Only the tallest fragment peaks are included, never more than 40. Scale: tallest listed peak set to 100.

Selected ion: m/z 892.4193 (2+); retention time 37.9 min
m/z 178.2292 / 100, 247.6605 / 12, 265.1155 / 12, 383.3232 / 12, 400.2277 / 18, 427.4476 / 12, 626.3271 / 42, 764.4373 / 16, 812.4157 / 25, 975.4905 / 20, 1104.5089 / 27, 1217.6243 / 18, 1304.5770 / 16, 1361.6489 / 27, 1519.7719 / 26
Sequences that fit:
  YTSAGSIEYWPEPQR (good, 90%)
Formula: C81H114N20O26 | Monoisotopic mass: 1782.8213 Da | Matched intensity: 40% | Backbone bonds with an ion: 6 of 14 | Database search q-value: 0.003 | From protein: Uncharacterized protein (I4F81_000222, A0ACC3BIM7)
Peak assignments: 400.2277 -> y3+ | 626.3271 -> y5+ | 812.4157 -> y6+ | 1104.5089 -> y8+ | 1361.6489 -> y11+ | 265.1155 -> b2+

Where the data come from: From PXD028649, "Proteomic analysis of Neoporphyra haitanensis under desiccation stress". Derived from Pyropia haitanensis. Conditions of this sample: material: thalli; treatment: hydrated (control). The peptides come from proteins digested with trypsin. Note that the data were acquired on Orbitrap Fusion Lumos with HCD fragmentation.